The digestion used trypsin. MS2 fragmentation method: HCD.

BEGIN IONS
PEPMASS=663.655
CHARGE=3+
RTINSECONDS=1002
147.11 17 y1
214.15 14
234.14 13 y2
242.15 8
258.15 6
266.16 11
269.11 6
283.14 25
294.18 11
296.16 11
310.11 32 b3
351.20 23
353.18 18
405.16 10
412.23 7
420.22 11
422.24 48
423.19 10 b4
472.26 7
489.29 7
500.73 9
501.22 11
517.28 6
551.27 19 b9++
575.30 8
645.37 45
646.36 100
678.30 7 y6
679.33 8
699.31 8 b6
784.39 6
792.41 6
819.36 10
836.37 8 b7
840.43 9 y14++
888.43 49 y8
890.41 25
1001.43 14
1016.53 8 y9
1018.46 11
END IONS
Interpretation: DGHLFEHHKPLEEGESK
Assignment confidence: confident
Modifications: none; Observed mass: 1987.943 Da